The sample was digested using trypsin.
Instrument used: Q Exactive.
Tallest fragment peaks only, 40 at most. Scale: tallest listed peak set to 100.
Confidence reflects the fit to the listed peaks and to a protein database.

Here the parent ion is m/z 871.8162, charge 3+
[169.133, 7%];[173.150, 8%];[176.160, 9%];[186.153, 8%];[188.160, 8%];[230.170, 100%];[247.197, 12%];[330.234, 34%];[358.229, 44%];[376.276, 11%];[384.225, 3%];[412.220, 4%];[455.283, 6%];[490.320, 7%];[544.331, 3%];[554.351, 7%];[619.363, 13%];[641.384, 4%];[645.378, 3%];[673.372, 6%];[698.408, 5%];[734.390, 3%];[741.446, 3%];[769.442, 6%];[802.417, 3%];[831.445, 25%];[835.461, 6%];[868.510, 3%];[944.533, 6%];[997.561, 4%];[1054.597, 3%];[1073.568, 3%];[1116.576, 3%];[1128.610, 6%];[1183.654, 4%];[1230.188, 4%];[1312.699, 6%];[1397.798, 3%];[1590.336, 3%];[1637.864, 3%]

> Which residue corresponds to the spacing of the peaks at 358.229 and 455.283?
The spacing comes out at 97.054. That corresponds to proline (P), residue mass 97.053.

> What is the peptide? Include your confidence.
* [TMT6plex]-QPVSGAVEGK[TMT6plex]EELPDENK[TMT6plex] [99%]

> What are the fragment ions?
m/z 230.170: intact tag
m/z 330.234: a1
m/z 358.229: b1
m/z 376.276: y1
m/z 412.220: int. PVSGA
m/z 455.283: b2
m/z 490.320: y2
m/z 544.331: int. EGK[TMT6plex]
m/z 554.351: b3
m/z 619.363: y3
m/z 641.384: b4
m/z 673.372: int. EGK[TMT6plex]E
m/z 698.408: b5
m/z 734.390: y4
m/z 741.446: a6
m/z 769.442: b6
m/z 831.445: y5
m/z 835.461: b12^2
m/z 868.510: b7
m/z 944.533: y6
m/z 997.561: b8
m/z 1073.568: y7
m/z 1128.610: y17^2

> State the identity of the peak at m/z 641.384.
It is b4 at m/z 641.384: the first 4 residues (QPVS), charge 1+.